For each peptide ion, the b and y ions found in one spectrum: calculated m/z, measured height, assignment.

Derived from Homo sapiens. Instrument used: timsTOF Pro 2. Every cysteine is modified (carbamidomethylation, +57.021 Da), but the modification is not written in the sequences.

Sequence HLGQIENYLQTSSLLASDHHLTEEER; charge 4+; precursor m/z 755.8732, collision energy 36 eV
#1 (251.1503,43) <b2>
#2 (433.2041,7) <y3>
#3 (436.2303,48) <b4>
#4 (478.2352,55) <b8²⁺>
#5 (525.7518,3) <y8²⁺>
#6 (549.3143,33) <b5>
#7 (583.2653,42) <y9²⁺>
#8 (626.7812,48) <y10²⁺>
#9 (649.3304,51) <b11²⁺>
#10 (662.2998,60) <y11²⁺>
#11 (663.2944,30) <y5>
#12 (678.3569,30) <b6>
#13 (692.8464,55) <b12²⁺>
#14 (718.8419,22) <y12²⁺>
#15 (736.3624,46) <b13²⁺>
#16 (775.3839,33) <y13²⁺>
#17 (776.3785,100) <y6>
#18 (792.3999,44) <b7>
#19 (818.8999,47) <y14²⁺>
#20 (862.4159,17) <y15²⁺>
#21 (912.9398,80) <y16²⁺>
#22 (913.4374,39) <y7>
#23 (955.4632,33) <b8>
#24 (976.9691,32) <y17²⁺>
#25 (1033.5111,37) <y18²⁺>
#26 (1050.4963,15) <y8>
#27 (1054.5240,27) <b19²⁺>
#28 (1068.5472,17) <b9>
#29 (1297.6536,18) <b11>
#30 (1323.5924,36) <y11>
#31 (1436.6764,24) <y12>

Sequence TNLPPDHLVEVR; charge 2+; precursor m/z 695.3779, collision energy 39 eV
#1 (274.1874,100) <y2>
#2 (615.3824,42) <y5>
#3 (775.3734,63) <b7>
#4 (888.4574,77) <b8>
#5 (964.5211,45) <y8>
#6 (1061.5739,42) <y9>

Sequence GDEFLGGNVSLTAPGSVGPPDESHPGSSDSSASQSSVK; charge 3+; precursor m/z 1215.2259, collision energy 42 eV
#1 (548.3038,66) <y5>
#2 (562.2507,43) <b5>
#3 (790.3366,24) <b8>
#4 (976.4371,18) <b10>
#5 (995.4640,59) <y10>
#6 (1021.9485,64) <y21²⁺>
#7 (1192.0359,42) <y25²⁺>
#8 (1261.6060,25) <b13>
#9 (1541.7134,100) <y33²⁺>
#10 (1601.7805,30) <b17>

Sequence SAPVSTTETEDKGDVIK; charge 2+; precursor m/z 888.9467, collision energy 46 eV
#1 (256.1292,65) <b3>
#2 (355.1976,44) <b4>
#3 (359.2653,67) <y3>
#4 (442.2296,100) <b5>
#5 (531.3137,12) <y5>
#6 (659.4086,37) <y6>
#7 (774.4356,67) <y7>
#8 (903.4782,30) <y8>
#9 (1004.5259,94) <y9>
#10 (1133.5685,52) <y10>
#11 (1234.6161,40) <y11>
#12 (1335.6638,55) <y12>
#13 (1422.6958,56) <y13>
#14 (1618.8170,40) <y15>

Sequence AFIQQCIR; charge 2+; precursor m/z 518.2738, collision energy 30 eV
#1 (288.2030,8) <y2>
#2 (332.1969,24) <b3>
#3 (448.2337,42) <y3>
#4 (460.2554,23) <b4>
#5 (576.2922,51) <y4>
#6 (704.3508,100) <y5>
#7 (817.4349,54) <y6>
#8 (964.5033,19) <y7>

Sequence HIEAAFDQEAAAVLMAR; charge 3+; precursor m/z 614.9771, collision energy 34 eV
#1 (335.1714,39) <b6²⁺>
#2 (377.1966,14) <y3>
#3 (380.1928,100) <b3>
#4 (451.2299,13) <b4>
#5 (490.2806,52) <y4>
#6 (522.2671,49) <b5>
#7 (589.3490,64) <y5>
#8 (660.3862,23) <y6>
#9 (669.3355,29) <b6>
#10 (731.4233,31) <y7>
#11 (784.3624,33) <b7>
#12 (802.4604,27) <y8>
#13 (912.4210,21) <b8>
#14 (931.5030,19) <y9>
#15 (1041.4636,59) <b9>
#16 (1112.5007,17) <b10>
#17 (1174.5885,25) <y11>

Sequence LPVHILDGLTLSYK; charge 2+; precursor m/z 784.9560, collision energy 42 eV
#1 (211.1441,100) <b2>
#2 (310.2125,54) <b3>
#3 (447.2714,38) <b4>
#4 (560.3555,21) <b5>
#5 (673.4396,40) <b6>
#6 (781.4454,34) <y7>
#7 (788.4665,39) <b7>
#8 (845.4880,49) <b8>
#9 (896.4724,37) <y8>
#10 (1009.5565,52) <y9>
#11 (1122.6405,21) <y10>
#12 (1259.6995,22) <y11>
#13 (1358.7678,40) <y12>